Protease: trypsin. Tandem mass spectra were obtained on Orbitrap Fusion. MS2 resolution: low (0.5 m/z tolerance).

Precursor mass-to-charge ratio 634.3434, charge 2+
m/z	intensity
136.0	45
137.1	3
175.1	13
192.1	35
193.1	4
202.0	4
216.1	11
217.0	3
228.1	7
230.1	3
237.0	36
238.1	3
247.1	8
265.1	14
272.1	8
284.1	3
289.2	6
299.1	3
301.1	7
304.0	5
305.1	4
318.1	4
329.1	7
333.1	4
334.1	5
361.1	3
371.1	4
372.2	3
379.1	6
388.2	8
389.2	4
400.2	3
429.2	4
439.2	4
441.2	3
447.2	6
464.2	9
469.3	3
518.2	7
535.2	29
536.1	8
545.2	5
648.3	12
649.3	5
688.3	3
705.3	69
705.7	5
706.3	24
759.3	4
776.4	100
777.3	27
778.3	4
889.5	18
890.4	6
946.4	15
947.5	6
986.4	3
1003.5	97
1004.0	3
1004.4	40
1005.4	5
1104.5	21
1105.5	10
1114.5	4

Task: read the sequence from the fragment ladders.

Precursor m/z 634.3434 at 2+ works out to 1266.672 Da neutral mass.

y series, C-terminal end first, starting from the mass of water plus a proton (19.018):
y1 175.1: +156.1 = R
y2 289.2: +114.1 = N
y3 388.2: +99.0 = V
y4 535.2: +147.0 = F
y5 648.3: +113.1 = L/I
y6 705.3: +57.0 = G
y7 776.4: +71.1 = A
y8 889.5: +113.1 = L/I
y9 946.4: +56.9 = G
y10 1003.5: +57.1 = G
y11 1104.5: +101.0 = T
Last y -> MH+ (whole peptide): 163.2 = Y

b ions: N-terminus first, starting mass one proton (1.007):
b2 265.1: +264.1 = a gap that may be T + Y (this step gives no order)
b? 379.1: +114.0 = tentatively N, or G + G

Peptide: YTGGLAGLFVNR | calculated mass: 1266.672 Da. The ladders do not distinguish L from I.

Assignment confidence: 0.99
Peak labels: y7 at 776.4; y10 at 1003.5; y6 at 705.3; a2 at 237.0; y4 at 535.2; y7 isotope at 777.3; y11 at 1104.5; y8 at 889.5; y9 at 946.4; b2 at 265.1; y1 at 175.1; y5 at 648.3; y11 isotope at 1105.5; a5 at 464.2; y2-NH3 at 272.1; b2-H2O at 247.1; y3 at 388.2; y4 isotope at 536.1; y4-NH3 at 518.2; b4 at 379.1; y9 isotope at 947.5; y8 isotope at 890.4; y2 at 289.2; b3-H2O at 304.0; b6-H2O at 545.2; y5 isotope at 649.3; y3-NH3 at 371.1; y7-NH3 at 759.3; y10-NH3 at 986.4; b4-H2O at 361.1; y6-NH3 at 688.3